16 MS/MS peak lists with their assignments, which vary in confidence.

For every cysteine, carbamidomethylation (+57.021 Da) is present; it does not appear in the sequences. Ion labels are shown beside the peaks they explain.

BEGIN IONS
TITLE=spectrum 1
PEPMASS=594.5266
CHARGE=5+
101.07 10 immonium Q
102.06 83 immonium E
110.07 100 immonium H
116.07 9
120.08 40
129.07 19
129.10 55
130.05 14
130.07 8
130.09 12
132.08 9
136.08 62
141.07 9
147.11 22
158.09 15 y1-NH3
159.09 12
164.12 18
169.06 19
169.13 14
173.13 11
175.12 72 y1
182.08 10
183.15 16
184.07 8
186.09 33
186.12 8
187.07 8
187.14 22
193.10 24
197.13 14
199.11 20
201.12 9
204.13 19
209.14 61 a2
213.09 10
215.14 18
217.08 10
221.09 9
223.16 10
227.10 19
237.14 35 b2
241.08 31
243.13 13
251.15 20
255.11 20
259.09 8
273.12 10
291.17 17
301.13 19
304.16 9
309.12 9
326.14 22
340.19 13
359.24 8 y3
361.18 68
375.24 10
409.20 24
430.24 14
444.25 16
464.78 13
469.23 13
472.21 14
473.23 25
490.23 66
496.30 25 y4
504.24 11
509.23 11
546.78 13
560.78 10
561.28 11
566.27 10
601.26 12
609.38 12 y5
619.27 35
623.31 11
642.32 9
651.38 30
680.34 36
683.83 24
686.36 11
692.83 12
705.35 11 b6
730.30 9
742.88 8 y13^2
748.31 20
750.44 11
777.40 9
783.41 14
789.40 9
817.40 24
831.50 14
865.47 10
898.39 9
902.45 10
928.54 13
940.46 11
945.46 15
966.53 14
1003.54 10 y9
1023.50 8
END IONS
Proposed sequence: HVPELELTALHLQHDKTGAEHLHIAR at M+3
Confidence: more likely than not

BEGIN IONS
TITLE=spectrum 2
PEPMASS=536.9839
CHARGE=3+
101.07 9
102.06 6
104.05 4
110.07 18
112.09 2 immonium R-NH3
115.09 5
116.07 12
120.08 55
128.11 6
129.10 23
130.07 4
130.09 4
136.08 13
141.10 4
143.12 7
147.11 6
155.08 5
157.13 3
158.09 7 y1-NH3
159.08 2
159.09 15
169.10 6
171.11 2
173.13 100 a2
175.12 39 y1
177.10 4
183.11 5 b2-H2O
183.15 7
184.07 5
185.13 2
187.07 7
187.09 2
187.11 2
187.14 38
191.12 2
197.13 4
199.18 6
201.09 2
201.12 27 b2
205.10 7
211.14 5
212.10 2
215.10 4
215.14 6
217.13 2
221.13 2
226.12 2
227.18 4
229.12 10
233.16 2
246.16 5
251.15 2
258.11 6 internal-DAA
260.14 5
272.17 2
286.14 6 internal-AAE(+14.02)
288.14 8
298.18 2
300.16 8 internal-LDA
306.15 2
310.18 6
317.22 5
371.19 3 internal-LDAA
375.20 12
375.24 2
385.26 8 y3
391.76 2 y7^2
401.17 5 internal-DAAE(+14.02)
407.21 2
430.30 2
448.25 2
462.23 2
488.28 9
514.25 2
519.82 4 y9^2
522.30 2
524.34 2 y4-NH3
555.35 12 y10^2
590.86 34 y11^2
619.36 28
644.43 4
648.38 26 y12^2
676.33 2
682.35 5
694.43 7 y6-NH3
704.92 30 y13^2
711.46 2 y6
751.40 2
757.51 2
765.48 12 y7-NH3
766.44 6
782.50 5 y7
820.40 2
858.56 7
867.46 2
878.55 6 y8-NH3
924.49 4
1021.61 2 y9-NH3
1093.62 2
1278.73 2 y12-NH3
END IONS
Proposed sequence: SILDAAE(+14.02)IAGLRPLR
Confidence: highly likely
Backbone bonds with an ion: 9 of 14; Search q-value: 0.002

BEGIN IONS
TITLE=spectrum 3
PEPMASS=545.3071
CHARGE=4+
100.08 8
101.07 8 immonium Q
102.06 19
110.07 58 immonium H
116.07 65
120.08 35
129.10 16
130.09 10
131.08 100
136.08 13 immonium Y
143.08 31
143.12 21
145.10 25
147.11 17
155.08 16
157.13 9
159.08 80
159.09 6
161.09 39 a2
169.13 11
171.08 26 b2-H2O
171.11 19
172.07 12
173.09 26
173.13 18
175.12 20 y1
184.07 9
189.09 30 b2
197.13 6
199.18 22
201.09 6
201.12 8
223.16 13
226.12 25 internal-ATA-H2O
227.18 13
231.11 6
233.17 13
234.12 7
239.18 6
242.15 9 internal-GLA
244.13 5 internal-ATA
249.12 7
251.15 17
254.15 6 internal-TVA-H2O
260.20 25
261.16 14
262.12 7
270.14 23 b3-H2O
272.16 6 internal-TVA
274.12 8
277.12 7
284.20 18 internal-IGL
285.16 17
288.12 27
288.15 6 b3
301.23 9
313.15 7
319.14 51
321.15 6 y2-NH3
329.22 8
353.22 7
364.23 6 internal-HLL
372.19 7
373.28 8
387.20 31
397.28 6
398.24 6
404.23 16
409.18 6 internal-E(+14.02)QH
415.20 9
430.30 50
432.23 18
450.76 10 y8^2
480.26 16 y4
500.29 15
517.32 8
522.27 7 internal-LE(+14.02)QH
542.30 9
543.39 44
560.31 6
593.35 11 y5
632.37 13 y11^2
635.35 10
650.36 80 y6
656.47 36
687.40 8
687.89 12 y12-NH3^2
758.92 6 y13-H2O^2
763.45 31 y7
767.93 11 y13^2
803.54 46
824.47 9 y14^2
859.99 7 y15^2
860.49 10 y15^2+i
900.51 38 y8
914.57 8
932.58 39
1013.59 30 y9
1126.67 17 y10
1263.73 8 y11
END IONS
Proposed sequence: STVATALE(+14.02)QHLLHIGLAAYR
Confidence: highly likely
Backbone bonds with an ion: 14 of 19; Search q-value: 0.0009

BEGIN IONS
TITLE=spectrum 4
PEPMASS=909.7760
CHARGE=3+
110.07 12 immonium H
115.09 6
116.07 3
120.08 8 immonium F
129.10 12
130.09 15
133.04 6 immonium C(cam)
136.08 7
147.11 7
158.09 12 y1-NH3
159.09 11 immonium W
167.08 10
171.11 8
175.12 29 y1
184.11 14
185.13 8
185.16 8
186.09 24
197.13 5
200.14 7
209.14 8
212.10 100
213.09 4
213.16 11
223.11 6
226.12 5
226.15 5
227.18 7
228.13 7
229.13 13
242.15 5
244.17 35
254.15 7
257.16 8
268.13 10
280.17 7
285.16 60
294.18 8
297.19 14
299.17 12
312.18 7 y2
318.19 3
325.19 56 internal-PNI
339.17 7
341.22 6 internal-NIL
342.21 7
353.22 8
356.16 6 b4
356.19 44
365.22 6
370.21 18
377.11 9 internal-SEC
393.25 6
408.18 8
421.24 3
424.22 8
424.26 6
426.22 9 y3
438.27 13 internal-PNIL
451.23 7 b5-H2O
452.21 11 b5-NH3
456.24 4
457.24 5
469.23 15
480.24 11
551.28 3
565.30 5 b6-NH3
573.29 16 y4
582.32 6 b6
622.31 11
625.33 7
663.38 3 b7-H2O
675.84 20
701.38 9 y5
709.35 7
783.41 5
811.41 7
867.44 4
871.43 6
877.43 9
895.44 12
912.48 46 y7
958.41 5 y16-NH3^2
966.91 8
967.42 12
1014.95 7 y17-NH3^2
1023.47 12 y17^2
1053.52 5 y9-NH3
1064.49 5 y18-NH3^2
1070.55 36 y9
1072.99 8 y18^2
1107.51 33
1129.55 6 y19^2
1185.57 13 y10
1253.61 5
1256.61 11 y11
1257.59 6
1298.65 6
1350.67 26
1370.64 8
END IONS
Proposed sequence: GSPNILVLSECWNADGTPNKFNHR at M+1
Confidence: almost certain
Backbone bonds with an ion: 13 of 23; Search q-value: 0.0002

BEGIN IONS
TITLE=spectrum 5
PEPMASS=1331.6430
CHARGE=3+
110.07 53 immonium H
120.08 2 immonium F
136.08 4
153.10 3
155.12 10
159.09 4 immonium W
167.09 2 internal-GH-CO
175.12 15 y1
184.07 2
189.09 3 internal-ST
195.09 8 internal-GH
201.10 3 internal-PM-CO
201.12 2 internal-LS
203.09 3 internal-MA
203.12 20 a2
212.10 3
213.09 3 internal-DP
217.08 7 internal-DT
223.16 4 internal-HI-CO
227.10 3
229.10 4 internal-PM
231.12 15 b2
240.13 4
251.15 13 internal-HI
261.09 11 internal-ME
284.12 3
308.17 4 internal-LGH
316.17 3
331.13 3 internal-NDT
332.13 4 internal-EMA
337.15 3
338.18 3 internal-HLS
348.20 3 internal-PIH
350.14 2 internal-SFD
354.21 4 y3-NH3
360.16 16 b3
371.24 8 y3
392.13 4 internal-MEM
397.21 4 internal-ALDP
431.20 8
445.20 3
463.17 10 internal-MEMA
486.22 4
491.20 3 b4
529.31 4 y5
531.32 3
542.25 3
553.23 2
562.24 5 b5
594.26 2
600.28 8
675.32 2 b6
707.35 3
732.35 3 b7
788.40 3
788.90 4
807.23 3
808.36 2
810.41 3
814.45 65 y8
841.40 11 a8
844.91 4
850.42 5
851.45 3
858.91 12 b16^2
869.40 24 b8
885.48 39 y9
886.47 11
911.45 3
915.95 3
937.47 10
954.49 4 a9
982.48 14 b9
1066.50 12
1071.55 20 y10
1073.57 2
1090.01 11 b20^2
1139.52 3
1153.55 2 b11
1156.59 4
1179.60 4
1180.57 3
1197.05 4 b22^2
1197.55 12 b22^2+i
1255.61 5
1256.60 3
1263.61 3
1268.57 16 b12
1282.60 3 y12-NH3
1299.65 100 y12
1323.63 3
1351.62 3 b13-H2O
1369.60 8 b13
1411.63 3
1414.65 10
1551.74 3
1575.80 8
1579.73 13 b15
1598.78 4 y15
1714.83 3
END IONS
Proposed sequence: VMEMALGHIGNDTPIHLSFDVDALDPMWAPSTGTPVR at M+2
Confidence: almost certain
Backbone bonds with an ion: 22 of 36; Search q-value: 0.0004

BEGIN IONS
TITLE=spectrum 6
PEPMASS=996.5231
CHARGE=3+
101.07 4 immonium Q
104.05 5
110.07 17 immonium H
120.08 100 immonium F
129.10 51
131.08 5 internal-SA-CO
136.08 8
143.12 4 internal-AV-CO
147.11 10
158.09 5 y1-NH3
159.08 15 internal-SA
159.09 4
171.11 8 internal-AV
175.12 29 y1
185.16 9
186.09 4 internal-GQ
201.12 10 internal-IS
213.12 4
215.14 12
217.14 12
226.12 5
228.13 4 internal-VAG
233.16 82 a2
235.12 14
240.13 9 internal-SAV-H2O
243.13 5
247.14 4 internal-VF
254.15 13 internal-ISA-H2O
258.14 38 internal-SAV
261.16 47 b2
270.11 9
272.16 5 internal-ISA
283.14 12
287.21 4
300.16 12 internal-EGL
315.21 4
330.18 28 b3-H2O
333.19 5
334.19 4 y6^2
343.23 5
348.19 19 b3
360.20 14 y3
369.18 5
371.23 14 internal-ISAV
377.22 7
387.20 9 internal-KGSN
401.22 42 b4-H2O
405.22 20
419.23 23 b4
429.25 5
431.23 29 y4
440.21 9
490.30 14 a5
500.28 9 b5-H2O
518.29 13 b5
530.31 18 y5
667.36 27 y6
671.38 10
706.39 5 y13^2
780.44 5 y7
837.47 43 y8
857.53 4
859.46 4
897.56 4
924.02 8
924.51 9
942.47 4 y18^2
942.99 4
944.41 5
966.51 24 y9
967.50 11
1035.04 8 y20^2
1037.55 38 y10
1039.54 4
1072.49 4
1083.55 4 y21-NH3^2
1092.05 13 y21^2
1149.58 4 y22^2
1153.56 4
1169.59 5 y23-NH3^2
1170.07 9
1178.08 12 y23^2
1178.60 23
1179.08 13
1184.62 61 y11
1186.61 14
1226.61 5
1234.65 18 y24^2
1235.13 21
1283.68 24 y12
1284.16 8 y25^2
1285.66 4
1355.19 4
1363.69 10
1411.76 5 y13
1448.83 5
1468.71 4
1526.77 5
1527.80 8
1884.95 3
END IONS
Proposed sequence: FISAVLGDNGKGSNVDKVFAEGLHVAGQR at M+2
Confidence: more likely than not
Alternatives: FISAVLGDN(+0.98)GKGSNVDKVFAEGLHVAGQR at M+1 [less likely]; FISAVLGDNGKGSN(+0.98)VDKVFAEGLHVAGQR at M+1 [less likely]
The 1 Da shift has two readings: isotope or deamidation.

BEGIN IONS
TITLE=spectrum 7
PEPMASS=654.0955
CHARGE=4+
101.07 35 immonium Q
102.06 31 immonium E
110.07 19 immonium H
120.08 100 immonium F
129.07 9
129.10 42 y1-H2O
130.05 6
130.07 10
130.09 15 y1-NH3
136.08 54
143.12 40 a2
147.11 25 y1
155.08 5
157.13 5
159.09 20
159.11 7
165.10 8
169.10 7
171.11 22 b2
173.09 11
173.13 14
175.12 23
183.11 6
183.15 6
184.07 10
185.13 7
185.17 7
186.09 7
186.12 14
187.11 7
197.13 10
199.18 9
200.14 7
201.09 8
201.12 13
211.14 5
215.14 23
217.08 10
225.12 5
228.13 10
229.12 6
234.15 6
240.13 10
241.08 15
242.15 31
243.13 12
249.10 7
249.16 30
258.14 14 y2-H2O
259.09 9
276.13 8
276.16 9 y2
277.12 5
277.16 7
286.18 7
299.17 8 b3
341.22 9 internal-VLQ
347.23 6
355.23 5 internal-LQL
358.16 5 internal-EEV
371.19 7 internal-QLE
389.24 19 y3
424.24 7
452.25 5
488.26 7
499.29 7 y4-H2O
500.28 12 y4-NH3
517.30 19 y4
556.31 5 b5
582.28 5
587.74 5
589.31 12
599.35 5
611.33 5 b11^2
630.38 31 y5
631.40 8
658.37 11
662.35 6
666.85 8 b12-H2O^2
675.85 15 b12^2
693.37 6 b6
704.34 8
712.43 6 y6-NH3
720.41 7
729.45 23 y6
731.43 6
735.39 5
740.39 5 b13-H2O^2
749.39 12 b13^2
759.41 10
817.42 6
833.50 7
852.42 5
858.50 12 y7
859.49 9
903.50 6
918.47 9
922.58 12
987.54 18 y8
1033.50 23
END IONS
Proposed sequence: GIQKEHSKLEAEFQEEVLQLEK at M+1
Confidence: almost certain
Backbone bonds with an ion: 15 of 21; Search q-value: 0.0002

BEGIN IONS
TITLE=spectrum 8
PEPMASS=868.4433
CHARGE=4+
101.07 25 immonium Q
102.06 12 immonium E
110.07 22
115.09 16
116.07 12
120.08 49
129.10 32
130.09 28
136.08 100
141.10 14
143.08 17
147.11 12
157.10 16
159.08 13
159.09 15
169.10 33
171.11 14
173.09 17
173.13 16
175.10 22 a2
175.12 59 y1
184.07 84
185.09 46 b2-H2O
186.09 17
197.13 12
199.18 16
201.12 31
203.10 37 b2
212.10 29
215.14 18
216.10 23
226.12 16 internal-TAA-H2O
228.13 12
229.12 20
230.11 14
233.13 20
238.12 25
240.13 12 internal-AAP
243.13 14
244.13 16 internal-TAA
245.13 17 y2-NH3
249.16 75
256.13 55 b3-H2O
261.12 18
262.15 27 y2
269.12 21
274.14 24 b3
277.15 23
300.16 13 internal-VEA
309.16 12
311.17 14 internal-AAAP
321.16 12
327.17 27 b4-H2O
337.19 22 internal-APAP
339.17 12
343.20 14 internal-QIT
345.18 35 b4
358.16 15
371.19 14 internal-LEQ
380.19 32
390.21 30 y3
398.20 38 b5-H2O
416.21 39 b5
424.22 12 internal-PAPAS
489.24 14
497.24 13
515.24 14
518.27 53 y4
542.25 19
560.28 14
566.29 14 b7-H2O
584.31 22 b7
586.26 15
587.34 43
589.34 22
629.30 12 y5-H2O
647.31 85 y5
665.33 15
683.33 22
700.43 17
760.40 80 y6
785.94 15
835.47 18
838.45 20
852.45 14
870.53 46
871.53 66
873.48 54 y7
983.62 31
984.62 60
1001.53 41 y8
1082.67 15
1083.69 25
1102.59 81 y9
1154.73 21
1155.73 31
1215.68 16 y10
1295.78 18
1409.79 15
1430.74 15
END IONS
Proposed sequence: TTAAAPAPASTASPSSGNVEASLSQITQLLEQQSR at M+1
Confidence: more likely than not
Alternatives: TTAAAPAPASTASPSSGN(+0.98)VEASLSQITQLLEQQSR [less likely]
The 1 Da shift has two readings: isotope or deamidation.

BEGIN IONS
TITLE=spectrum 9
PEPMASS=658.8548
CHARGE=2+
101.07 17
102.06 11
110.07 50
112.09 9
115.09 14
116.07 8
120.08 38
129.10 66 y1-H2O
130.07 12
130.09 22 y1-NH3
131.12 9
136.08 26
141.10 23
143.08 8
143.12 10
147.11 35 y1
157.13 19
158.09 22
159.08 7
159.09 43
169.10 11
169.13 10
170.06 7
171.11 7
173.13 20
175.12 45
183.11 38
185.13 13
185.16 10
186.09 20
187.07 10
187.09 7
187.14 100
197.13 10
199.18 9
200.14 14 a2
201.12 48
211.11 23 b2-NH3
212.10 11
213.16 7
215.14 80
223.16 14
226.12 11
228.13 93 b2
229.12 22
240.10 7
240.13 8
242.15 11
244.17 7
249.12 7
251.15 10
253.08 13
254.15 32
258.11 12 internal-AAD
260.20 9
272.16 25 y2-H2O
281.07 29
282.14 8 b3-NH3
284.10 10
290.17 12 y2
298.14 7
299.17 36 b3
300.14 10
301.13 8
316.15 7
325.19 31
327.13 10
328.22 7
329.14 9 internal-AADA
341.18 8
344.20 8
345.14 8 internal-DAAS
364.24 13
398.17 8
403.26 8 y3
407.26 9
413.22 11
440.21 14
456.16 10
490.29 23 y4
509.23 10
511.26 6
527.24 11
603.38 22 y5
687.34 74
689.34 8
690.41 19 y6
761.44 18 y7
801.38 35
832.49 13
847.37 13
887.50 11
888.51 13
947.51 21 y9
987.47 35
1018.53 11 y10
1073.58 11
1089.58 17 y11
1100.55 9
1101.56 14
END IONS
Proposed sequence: LNAADAASLSIE(+14.02)K
Confidence: highly likely
Backbone bonds with an ion: 10 of 12; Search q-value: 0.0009

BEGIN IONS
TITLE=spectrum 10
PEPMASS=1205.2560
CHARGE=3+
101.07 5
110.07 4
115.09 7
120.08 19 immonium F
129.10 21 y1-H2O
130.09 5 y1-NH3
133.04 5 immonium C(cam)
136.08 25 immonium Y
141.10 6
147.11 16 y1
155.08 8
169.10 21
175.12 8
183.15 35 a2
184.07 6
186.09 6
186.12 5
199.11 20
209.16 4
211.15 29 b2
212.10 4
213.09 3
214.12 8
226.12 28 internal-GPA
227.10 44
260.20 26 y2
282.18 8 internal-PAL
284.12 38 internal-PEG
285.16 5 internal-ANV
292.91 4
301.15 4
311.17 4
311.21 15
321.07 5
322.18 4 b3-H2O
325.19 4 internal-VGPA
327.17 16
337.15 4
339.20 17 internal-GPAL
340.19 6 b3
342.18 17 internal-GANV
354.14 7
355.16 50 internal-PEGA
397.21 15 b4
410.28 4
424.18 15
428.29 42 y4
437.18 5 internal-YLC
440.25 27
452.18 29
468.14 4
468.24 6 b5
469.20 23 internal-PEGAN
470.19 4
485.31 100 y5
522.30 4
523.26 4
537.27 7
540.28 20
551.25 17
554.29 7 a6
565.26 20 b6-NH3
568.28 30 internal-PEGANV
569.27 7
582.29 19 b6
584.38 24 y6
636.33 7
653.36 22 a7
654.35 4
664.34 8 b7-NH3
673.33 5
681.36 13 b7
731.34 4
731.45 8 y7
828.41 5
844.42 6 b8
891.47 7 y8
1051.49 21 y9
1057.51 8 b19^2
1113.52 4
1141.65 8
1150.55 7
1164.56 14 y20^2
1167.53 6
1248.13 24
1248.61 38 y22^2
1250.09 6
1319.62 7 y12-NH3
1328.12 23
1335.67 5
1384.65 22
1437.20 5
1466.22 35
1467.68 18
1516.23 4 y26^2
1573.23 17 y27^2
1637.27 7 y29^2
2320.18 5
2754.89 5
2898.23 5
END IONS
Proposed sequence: LPEGANVYLCPATLRPETMYGQ(+0.98)VCCFVGPALK at M+1
Confidence: more likely than not
Alternatives: LPEGANVYLCPATLRPETMYGQVCCFVGPALK at M+2 [less likely]
The 1 Da shift has two readings: isotope or deamidation.

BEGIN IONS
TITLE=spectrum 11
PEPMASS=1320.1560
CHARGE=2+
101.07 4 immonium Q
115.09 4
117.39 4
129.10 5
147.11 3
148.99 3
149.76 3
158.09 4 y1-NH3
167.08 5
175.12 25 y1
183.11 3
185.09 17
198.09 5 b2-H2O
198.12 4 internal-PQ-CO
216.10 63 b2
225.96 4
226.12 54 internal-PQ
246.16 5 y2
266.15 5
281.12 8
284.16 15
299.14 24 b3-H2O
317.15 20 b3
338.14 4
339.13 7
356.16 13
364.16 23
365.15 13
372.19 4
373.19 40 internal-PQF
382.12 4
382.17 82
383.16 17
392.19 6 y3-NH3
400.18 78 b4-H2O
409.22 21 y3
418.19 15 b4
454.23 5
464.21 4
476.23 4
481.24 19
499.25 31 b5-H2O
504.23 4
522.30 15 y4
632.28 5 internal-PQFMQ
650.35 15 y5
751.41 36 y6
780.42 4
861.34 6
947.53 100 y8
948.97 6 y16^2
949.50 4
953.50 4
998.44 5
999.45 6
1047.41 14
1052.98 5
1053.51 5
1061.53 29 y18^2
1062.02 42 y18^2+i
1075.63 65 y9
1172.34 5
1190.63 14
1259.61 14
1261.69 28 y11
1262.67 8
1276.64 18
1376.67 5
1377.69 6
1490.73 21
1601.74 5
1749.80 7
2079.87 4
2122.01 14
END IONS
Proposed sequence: TNTTVPQFMQNDADKPVTQIYAR at M+1
Confidence: almost certain
Backbone bonds with an ion: 14 of 22; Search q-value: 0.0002

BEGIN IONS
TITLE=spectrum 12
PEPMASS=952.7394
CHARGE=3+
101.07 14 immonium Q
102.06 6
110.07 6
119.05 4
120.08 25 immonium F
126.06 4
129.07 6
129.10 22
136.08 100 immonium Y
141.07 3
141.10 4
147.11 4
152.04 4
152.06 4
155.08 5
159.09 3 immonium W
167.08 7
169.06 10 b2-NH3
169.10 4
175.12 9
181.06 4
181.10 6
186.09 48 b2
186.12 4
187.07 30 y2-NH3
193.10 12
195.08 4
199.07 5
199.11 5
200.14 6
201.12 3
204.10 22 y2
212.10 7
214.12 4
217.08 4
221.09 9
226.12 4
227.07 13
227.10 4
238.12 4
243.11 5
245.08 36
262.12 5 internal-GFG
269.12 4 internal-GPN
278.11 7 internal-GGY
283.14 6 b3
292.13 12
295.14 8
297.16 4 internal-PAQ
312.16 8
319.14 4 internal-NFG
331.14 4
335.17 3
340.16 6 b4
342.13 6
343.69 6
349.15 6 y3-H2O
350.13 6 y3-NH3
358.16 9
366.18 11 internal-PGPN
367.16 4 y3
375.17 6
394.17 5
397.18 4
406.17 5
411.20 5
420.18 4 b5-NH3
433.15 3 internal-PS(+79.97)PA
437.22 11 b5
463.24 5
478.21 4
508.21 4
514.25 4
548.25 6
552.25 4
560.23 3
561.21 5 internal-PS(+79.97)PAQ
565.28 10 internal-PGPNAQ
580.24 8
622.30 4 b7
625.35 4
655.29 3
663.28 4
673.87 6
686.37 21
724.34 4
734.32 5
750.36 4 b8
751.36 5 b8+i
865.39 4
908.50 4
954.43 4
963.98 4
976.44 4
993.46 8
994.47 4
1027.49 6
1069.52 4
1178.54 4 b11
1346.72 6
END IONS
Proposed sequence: GQPGPNAQWNQPS(+79.97)PAQNFGNGFGGYQG at M+1
Confidence: more likely than not
Alternatives: GQPGPNAQWNQPS(+79.97)PAQNFGN(+0.98)GFGGYQG [less likely]
The 1 Da shift has two readings: isotope or deamidation.

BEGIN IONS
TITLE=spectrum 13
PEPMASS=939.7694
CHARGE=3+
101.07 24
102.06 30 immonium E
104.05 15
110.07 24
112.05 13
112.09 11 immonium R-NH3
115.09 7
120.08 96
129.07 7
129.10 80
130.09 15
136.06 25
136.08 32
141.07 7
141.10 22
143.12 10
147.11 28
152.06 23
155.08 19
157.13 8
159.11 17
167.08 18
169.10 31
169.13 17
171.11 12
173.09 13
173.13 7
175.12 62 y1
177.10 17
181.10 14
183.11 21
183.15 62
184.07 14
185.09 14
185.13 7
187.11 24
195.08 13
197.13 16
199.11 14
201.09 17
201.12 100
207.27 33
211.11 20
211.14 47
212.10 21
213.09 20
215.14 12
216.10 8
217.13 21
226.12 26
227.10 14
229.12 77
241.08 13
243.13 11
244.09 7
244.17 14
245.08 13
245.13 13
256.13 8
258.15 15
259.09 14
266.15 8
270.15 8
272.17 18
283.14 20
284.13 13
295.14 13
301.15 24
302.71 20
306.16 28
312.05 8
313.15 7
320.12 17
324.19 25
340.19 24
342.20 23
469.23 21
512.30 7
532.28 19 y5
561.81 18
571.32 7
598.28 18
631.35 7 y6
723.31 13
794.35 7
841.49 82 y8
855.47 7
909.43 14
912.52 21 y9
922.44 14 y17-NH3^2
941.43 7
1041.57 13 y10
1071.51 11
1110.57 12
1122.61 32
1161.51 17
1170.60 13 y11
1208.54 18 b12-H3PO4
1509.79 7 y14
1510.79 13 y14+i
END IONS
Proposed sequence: RLSDAS(+79.97)SSAS(+79.97)ALPLEEEAPLVTAANR at M+2
Confidence: less likely
Alternatives: RLSDASS(+79.97)SAS(+79.97)ALPLEEEAPLVTAANR at M+2 [less likely]; RLSDASSS(+79.97)AS(+79.97)ALPLEEEAPLVTAANR at M+2 [less likely]; RLS(+79.97)DASSSAS(+79.97)ALPLEEEAPLVTAANR at M+2 [less likely]
Positional isomers that this scan does not fully resolve.

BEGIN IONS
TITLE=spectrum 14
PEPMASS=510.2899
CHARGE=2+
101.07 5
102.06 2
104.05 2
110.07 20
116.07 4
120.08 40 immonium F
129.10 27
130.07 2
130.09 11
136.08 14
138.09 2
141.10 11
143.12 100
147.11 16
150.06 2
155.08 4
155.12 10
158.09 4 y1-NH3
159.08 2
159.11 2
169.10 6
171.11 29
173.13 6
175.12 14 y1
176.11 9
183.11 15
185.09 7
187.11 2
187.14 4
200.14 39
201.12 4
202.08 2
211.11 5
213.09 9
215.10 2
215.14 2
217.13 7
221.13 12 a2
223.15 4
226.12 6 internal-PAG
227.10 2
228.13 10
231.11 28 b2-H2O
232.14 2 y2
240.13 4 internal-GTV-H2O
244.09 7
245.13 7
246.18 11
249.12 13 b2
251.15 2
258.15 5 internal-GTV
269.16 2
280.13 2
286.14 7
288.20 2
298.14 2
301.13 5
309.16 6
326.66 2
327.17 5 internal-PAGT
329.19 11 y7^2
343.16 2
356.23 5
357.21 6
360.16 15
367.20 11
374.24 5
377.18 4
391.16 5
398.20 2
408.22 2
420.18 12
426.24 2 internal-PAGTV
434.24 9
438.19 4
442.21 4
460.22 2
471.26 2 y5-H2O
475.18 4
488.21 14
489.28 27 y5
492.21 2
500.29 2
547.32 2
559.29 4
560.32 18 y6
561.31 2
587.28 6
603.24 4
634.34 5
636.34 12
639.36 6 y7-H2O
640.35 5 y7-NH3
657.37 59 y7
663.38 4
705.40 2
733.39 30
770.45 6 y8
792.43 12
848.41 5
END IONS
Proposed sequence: FTIPAGTVGR at M+1
Confidence: almost certain
Backbone bonds with an ion: 6 of 9; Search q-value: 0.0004

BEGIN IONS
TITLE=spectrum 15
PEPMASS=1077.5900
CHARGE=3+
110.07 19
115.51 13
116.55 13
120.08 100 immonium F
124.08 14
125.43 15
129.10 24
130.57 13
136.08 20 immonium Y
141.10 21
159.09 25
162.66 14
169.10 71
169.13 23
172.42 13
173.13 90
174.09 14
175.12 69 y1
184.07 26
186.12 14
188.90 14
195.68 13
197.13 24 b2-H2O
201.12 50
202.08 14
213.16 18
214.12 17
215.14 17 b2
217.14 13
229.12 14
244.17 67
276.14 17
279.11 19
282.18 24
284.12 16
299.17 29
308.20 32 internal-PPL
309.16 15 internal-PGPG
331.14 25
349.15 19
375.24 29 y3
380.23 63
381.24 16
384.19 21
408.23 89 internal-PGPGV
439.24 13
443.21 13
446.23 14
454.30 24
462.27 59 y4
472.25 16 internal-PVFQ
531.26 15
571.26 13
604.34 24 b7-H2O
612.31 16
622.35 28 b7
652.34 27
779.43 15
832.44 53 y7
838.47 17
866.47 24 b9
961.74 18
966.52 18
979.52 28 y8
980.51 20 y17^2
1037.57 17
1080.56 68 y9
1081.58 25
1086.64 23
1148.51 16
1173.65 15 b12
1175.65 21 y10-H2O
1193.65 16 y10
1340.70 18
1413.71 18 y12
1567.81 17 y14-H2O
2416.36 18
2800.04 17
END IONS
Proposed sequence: LTPGPGVPFPPLPVFQATGYLTFEQLSSLR at M+1
Confidence: highly likely
Backbone bonds with an ion: 13 of 29; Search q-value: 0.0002

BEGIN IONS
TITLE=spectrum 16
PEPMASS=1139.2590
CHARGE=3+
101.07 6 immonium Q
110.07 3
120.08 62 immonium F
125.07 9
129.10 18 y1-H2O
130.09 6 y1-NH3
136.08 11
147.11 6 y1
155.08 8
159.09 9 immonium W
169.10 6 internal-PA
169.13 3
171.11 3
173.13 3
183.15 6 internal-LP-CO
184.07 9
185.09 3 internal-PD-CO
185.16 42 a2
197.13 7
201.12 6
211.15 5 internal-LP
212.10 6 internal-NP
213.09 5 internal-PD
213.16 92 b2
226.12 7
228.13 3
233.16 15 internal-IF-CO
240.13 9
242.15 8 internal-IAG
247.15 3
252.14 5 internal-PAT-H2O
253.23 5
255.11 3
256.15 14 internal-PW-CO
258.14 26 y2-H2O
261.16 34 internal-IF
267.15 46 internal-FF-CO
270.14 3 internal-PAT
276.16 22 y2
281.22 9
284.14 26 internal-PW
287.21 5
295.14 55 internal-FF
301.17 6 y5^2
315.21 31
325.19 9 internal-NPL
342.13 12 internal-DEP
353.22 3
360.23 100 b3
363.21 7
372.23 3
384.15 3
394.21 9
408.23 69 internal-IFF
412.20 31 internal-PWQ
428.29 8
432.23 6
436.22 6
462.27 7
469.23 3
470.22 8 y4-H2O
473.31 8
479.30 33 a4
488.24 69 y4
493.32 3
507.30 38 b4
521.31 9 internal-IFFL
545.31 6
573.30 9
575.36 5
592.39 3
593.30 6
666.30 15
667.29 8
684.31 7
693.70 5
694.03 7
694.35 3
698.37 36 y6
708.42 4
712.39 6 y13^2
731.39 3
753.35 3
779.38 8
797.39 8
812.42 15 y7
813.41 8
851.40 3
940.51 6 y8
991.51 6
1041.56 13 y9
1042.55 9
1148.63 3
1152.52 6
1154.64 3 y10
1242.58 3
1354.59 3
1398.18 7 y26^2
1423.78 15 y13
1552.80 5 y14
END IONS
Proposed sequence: VIFFLPWQGN(+0.98)TIAGTTDEPATITKNPLPDEK at M+1
Confidence: about even
Alternatives: VIFFLPWQGNTIAGTTDEPATITKNPLPDEK at M+2 [about even]; VIFFLPWQ(+0.98)GNTIAGTTDEPATITKNPLPDEK at M+1 [less likely]
The 1 Da shift has two readings: isotope or deamidation.

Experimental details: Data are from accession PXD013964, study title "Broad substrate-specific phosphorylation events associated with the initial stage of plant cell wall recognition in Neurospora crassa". The sample is from Neurospora crassa. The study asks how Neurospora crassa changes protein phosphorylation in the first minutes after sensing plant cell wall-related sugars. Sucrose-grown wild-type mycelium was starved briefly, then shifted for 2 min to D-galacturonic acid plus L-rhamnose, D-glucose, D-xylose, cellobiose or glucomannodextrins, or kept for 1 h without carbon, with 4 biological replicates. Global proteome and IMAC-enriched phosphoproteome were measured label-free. Proteins were cut into peptides with trypsin. Instrument: Q Exactive.